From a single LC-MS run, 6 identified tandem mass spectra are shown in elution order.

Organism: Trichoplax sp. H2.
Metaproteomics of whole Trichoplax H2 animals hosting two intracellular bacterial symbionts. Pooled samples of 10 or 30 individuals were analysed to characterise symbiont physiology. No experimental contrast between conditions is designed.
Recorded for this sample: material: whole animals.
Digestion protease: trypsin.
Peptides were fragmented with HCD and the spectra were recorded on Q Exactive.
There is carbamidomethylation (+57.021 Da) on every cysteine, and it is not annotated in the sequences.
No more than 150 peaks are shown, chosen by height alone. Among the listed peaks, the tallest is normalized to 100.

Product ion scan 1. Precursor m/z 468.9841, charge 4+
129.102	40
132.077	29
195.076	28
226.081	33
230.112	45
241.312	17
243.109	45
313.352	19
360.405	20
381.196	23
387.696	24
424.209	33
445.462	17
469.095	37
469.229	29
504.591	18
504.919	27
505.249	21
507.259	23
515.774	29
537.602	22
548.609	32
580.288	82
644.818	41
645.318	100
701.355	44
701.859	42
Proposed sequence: TQNQIEEQKEADRQR, probability 90%
Molecular formula: C74H125N27O30
Mass error: -0.7 ppm
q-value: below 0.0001
Order taken from the database: T1-Q2, N3-Q4, Q8-K9, E10-R15
Assignments: {"230.112": "b(2)", "243.109": "int. QN", "387.696": "y(6)²⁺", "507.259": "y(8)-NH3²⁺", "515.774": "y(8)²⁺", "548.609": "y(13)³⁺", "580.288": "y(9)²⁺", "644.818": "y(10)²⁺", "701.355": "y(11)²⁺", "701.859": "y(11)²⁺ iso1"}

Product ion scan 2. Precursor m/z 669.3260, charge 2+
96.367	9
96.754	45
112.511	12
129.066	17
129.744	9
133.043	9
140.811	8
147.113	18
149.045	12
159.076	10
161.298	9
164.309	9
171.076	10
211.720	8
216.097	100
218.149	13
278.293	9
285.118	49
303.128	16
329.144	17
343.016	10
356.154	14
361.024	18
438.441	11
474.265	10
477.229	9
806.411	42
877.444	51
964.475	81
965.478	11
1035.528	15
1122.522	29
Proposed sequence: TNSASAGFQQQAK, probability 99%
Molecular formula: C55H88N18O21
Mass error: +0.2 ppm
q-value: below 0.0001
Order taken from the database: T1-N2, G7-Q9
Assignments: {"129.066": "int. AG", "147.113": "y(1)", "159.076": "int. SA", "216.097": "b(2)", "218.149": "y(2)", "285.118": "b(3)-H2O", "303.128": "b(3)", "356.154": "b(4)-H2O", "474.265": "y(4)", "806.411": "y(7)", "877.444": "y(8)", "964.475": "y(9)", "965.478": "y(9) iso1", "1035.528": "y(10)"}

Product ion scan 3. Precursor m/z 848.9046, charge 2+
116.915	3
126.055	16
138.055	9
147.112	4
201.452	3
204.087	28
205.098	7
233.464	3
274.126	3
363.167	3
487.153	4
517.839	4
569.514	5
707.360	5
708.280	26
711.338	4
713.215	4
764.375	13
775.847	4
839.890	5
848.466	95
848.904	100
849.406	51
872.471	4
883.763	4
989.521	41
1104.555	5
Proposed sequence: FGASTEDPKGPSSSTTK, probability 99%
Molecular formula: C71H113N19O29
Mass error: -0.3 ppm
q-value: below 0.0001
Order taken from the database: F1-G2, T5-E6, P8-K9, P11-T16
Assignments: {"147.112": "y(1)", "205.098": "b(2)", "363.167": "b(4)", "707.360": "y(7)", "708.280": "b(7)", "711.338": "y(14)²⁺", "764.375": "y(8)", "775.847": "b(16)²⁺", "839.890": "precursor-H2O²⁺", "848.904": "precursor²⁺", "849.406": "precursor²⁺ iso1", "989.521": "y(10)", "1104.555": "y(11)"}

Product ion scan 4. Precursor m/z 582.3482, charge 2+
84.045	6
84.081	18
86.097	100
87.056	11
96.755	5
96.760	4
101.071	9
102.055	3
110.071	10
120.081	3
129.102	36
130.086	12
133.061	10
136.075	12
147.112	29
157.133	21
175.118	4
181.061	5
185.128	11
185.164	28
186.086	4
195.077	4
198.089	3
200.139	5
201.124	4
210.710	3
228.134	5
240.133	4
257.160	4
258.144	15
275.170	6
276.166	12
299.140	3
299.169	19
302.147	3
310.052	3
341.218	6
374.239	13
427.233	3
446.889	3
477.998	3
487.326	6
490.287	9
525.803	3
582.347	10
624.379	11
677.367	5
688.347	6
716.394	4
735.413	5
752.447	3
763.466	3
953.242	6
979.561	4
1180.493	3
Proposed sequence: LANLQHLVQK, probability 99%
Molecular formula: C52H90N16O14
Mass error: -0.3 ppm
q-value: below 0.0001
Order taken from the database: none
Assignments: {"84.045": "Imm-Q-NH3", "84.081": "Imm-K-NH3", "86.097": "Imm-L/I", "87.056": "Imm-N", "101.071": "Imm-Q", "110.071": "Imm-H", "129.102": "y(1)-H2O", "130.086": "y(1)-NH3", "147.112": "y(1)", "157.133": "a(2)", "185.128": "b(2)", "186.086": "int. AN", "200.139": "int. NL-CO", "228.134": "int. NL", "257.160": "y(2)-H2O", "258.144": "y(2)-NH3", "275.170": "y(2)", "299.169": "b(3)", "341.218": "int. LVQ", "374.239": "y(3)", "487.326": "y(4)", "490.287": "y(8)²⁺", "525.803": "y(9)²⁺", "582.347": "precursor²⁺", "624.379": "y(5)", "677.367": "b(6)", "735.413": "y(6)-NH3", "752.447": "y(6)", "979.561": "y(8)"}

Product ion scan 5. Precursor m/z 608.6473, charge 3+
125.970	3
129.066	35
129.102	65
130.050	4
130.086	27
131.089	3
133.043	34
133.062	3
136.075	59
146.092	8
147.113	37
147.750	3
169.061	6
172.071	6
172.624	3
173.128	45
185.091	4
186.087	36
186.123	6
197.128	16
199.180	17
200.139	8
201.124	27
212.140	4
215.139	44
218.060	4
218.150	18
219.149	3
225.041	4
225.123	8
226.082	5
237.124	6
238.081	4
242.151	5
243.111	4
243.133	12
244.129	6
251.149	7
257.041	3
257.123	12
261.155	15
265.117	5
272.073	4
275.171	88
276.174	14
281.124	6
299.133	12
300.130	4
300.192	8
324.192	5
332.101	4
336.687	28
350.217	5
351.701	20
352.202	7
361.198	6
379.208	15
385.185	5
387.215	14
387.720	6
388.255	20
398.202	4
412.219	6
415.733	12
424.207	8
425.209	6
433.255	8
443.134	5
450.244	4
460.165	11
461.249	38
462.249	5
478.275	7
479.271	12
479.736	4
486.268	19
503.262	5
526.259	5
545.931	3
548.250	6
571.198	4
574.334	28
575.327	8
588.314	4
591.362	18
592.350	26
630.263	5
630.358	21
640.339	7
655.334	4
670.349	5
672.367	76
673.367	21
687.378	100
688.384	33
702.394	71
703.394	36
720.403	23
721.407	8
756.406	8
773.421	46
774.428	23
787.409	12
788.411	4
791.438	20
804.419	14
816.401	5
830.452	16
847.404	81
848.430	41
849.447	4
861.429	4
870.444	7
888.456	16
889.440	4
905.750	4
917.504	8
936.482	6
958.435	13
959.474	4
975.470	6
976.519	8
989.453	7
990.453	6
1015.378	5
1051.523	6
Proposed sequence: KTGQAPGFTYTPSNINK, probability 98%
Molecular formula: C81H126N22O26
Mass error: -0.7 ppm
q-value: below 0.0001
Order taken from the database: T2-A5, P6-G7, P12-I15
Assignments: {"129.102": "y(1)-H2O", "130.086": "y(1)-NH3", "131.089": "y(1)-NH3 iso1", "136.075": "Imm-Y", "147.113": "y(1)", "212.140": "b(2)-H2O", "244.129": "y(2)-NH3", "257.123": "int. GQA", "261.155": "y(2)", "281.124": "int. PSN-H2O", "299.133": "int. PSN", "336.687": "y(6)²⁺", "387.215": "y(7)²⁺", "387.720": "y(7)²⁺ iso1", "398.202": "b(4)-NH3", "412.219": "int. PSNI", "486.268": "b(5)", "526.259": "b(10)²⁺", "640.339": "b(7)", "655.334": "y(6)-NH3", "672.367": "y(6)", "673.367": "y(6) iso1", "773.421": "y(7)", "774.428": "y(7) iso1", "787.409": "b(8)", "788.411": "b(8) iso1", "848.430": "y(16)²⁺", "870.444": "b(9)-H2O", "888.456": "b(9)", "936.482": "y(8)", "1051.523": "b(10)"}
Further peaks fit a co-eluting peptide: EIVHLQAGQCGNQIGAK [z=3] - y(2) 218.150, b(2) 243.133, y(3) 275.171, y(4) 388.255, y(6) 630.358, y(7) 687.378, b(6) 720.403, b(7) 791.438, y(8) 847.404, y(9) 975.470, b(9) 976.519

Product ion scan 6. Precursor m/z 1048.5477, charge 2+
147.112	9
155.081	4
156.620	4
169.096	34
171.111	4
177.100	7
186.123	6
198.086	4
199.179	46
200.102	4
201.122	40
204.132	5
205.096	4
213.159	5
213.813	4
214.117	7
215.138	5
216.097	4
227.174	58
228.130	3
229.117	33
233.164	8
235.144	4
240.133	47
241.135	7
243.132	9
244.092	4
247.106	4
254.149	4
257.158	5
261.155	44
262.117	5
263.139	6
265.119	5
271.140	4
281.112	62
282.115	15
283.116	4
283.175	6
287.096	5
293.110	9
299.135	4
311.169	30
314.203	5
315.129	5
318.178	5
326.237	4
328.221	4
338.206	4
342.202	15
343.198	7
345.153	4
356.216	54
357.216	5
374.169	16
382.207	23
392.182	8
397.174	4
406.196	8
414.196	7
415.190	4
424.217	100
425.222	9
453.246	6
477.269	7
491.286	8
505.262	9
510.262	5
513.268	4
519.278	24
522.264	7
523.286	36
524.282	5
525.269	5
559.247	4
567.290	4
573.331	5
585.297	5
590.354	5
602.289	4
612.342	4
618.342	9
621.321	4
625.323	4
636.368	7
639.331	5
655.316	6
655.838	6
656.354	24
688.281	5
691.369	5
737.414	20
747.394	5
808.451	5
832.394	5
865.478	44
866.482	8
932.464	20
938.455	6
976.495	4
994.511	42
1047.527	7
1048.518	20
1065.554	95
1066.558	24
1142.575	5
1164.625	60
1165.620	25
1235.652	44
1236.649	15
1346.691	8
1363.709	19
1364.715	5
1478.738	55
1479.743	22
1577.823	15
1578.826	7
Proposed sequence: LLEYVDQAVAEGATLVYGGK, probability 99%
Molecular formula: C95H150N22O31
Mass error: -1.4 ppm
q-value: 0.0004
Order taken from the database: none
Assignments: {"147.112": "y(1)", "171.111": "int. AV", "186.123": "y(2)-H2O", "199.179": "a(2)", "200.102": "int. QA", "204.132": "y(2)", "213.159": "int. LV", "215.138": "int. TL", "216.097": "int. DQ-CO", "227.174": "b(2)", "235.144": "int. YV-CO", "243.132": "int. LE", "244.092": "int. DQ", "261.155": "y(3)", "263.139": "int. YV", "265.119": "int. EY-CO", "293.110": "int. EY", "314.203": "int. TLV", "315.129": "int. DQA", "328.221": "a(3)", "338.206": "b(3)-H2O", "343.198": "int. GATL", "356.216": "b(3)", "357.216": "b(3) iso1", "374.169": "int. EYV-H2O", "392.182": "int. EYV", "406.196": "int. LEY", "414.196": "int. VDQA", "424.217": "y(4)", "425.222": "y(4) iso1", "477.269": "int. TLVY", "491.286": "a(4)", "505.262": "int. LEYV", "519.278": "b(4)", "523.286": "y(5)", "524.282": "y(11)-H2O²⁺", "590.354": "a(5)", "618.342": "b(5)", "636.368": "y(6)", "737.414": "y(7)", "808.451": "y(8)", "865.478": "y(9)", "866.482": "y(9) iso1", "932.464": "b(8)", "976.495": "y(10)-H2O", "994.511": "y(10)", "1065.554": "y(11)", "1066.558": "y(11) iso1", "1164.625": "y(12)", "1165.620": "y(12) iso1", "1235.652": "y(13)", "1236.649": "y(13) iso1", "1346.691": "y(14)-NH3", "1363.709": "y(14)", "1364.715": "y(14) iso1", "1478.738": "y(15)", "1479.743": "y(15) iso1", "1577.823": "y(16)", "1578.826": "y(16) iso1"}